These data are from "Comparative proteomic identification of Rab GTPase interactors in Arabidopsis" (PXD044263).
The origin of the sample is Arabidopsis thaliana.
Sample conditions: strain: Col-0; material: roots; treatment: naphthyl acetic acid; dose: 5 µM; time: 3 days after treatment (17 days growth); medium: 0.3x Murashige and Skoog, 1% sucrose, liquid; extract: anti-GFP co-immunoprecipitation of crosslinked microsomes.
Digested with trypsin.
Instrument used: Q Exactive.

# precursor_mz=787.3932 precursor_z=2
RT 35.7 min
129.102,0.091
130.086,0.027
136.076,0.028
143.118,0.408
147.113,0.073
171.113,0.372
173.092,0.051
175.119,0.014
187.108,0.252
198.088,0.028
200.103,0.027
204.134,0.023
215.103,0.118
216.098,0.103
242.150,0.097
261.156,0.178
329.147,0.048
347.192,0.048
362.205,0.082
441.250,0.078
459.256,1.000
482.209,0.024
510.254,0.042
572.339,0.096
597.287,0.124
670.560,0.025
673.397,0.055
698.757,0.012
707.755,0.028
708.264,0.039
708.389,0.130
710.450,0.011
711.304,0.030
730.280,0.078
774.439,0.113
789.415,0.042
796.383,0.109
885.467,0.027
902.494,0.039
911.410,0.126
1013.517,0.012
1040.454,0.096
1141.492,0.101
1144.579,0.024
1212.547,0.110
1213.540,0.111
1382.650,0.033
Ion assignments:
mz,ion
459.26,y5
187.11,a2
261.16,y3
215.10,b2
774.44,y8
216.10,internal NT
572.34,y6
129.10,y1-H2O
362.21,y4
441.25,y5-H2O
147.11,y1
673.40,y7
329.15,b3
902.49,y9
198.09,internal NT-H2O
130.09,y1-NH3
885.47,y9-NH3
204.13,y2
1013.52,y10-NH3
Suggested sequence: DVNTNQQTTLPTGGK (99%)
Chemical formula: C64H108N20O26; Calculated mass: 1572.7744 Da; Mass error: -1.6 ppm; Explained intensity: 51%; Bond coverage: 11 of 14; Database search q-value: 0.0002; Precursor neutral mass: 1572.772 Da; Order not shown by the fragments: D1-V2, T4-Q6